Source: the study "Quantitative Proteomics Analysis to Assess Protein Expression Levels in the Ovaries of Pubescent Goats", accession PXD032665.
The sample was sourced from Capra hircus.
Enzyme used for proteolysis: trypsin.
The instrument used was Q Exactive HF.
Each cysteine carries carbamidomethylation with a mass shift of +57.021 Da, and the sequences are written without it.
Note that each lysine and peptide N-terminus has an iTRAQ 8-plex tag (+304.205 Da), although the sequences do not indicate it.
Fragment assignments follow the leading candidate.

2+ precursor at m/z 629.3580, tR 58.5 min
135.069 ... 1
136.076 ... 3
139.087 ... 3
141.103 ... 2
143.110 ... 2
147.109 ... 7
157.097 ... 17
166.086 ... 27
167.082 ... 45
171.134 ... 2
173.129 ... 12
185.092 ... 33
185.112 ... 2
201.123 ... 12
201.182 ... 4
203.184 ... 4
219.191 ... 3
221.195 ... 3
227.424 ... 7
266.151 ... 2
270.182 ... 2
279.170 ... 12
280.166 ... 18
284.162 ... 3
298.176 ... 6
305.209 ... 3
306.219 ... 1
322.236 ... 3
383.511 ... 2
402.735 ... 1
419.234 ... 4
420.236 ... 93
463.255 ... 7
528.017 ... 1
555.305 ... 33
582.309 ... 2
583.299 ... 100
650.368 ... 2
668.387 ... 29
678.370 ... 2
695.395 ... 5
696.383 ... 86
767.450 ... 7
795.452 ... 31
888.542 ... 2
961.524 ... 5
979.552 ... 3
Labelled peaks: y1 166.086; y2 279.170; y4 463.255; b1 420.236; b2 583.299; b3 696.383; b4 795.452; b6 979.552; b3-H2O 678.370; b6-H2O 961.524; a2 555.305; a3 668.387; internal PS-CO 157.097; internal PS-H2O 167.082; internal SL-CO 173.129; internal PS 185.092; internal SL 201.123; internal VPS-H2O 266.151; internal PSL-H2O 280.166; internal VPS 284.162; internal PSL 298.176; imm Y 136.076
Proposed sequence: DYIVPSLF
Match confidence: 0.90
Calculated monoisotopic mass: 1256.6959 Da | Precursor mass error: +4.4 ppm | Matched intensity: 88% | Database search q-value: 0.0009 | Order not shown by the fragments: P5-S6